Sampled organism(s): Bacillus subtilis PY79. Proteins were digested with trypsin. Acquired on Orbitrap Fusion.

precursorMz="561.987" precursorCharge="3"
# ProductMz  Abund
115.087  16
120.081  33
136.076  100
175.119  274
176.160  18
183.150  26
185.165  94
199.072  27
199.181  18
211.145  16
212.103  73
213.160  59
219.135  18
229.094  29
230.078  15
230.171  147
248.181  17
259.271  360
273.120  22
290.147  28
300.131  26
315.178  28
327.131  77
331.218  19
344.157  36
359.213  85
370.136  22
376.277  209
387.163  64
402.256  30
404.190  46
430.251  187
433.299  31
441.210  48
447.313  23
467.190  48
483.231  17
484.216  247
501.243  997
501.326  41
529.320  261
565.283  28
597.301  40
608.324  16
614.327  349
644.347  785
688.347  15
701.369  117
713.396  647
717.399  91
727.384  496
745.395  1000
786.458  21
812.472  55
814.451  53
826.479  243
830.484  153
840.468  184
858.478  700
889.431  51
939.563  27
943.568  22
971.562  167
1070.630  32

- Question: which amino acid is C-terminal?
  R = arginine.

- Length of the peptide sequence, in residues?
  The peptide is 13 residues long.

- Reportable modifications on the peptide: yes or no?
  Yes; a TMT 6/10/11-plex tag on the N-terminus.

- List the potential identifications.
  (+229.16)-EAVDTLIVIPNDR (very high, 99%)

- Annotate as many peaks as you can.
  {"175.12": "y1", "183.15": "IP-CO internal", "185.17": "IV-CO internal", "211.15": "IP internal", "212.10": "PN internal", "213.16": "IV internal", "230.08": "ND internal", "230.17": "cleaved tag", "273.12": "y2-NH3", "290.15": "y2", "327.13": "PND internal", "331.22": "a1", "359.21": "b1", "387.16": "y3-NH3", "402.26": "a2", "404.19": "y3", "430.25": "b2", "483.23": "y4-H2O", "484.22": "y4-NH3", "501.24": "y4", "501.33": "a3", "529.32": "b3", "597.30": "y5-NH3", "614.33": "y5", "644.35": "b4", "713.40": "y6", "717.40": "a5", "727.38": "b5-H2O", "745.40": "b5", "826.48": "y7", "830.48": "a6", "840.47": "b6-H2O", "858.48": "b6", "939.56": "y8", "943.57": "a7", "971.56": "b7", "1070.63": "b8"}

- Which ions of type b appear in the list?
  b1, b2, b3, b4, b5, b6, b7 and b8.

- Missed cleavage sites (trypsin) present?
  The peptide contains none.

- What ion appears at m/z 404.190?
  At m/z 404.190: y3, corresponding to the last 3 residues (NDR), charge 1+.

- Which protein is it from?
  Cell division protein FtsZ (ftsZ, P17865), residues 156 to 168.